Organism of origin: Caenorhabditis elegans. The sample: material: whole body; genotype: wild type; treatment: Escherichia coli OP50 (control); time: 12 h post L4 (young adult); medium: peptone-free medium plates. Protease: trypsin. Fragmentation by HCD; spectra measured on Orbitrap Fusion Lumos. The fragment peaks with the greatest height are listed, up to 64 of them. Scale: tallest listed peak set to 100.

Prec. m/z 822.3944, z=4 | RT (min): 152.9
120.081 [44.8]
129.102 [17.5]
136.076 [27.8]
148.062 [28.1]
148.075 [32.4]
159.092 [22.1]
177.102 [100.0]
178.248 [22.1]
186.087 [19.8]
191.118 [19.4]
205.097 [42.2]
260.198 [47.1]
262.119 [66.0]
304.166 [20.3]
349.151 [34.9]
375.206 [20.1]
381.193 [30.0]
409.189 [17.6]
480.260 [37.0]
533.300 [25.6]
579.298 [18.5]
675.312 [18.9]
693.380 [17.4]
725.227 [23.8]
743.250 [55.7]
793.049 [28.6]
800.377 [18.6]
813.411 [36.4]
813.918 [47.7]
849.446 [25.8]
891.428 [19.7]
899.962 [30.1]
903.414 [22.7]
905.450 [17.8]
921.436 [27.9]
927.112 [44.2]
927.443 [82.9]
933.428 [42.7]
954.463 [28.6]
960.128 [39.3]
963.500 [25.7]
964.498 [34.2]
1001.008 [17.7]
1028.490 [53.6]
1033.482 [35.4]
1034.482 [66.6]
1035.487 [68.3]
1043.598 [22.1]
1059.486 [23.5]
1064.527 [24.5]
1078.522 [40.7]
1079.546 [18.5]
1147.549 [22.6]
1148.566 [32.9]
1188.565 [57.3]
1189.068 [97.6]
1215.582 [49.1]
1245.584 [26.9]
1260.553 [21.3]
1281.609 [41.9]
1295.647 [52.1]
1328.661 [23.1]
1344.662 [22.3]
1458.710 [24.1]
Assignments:
* 260.198 = y2
* 533.300 = y5
* 963.500 = y9
* 1078.522 = y10
* 1215.582 = y11
* 1328.661 = y12
* 813.918 = y15++
* 849.446 = y16++
* 899.962 = y17++
* 964.498 = y18++
* 1064.527 = y20++
* 1188.565 = y22++
* 1245.584 = y23++
* 903.414 = y25+++
* 927.112 = y26+++
* 960.128 = y27+++
* 205.097 = b2
* 262.119 = b3
* 409.189 = b4
* 579.298 = b6
* 129.102 = y1-H2O
* 177.102 = a2
* 381.193 = a4
* 304.166 = internal-GFV
* 120.081 = immonium F
* 927.443 = y26+++ isotope
* 1189.068 = y22++ isotope
Top hit: GFGFVAFANPEEAETAVQALHDSTIEGTDLK plus a sodium ion in place of a proton (+21.982 Da), site not determined - 0.90
Precursor neutral mass: 3285.548 Da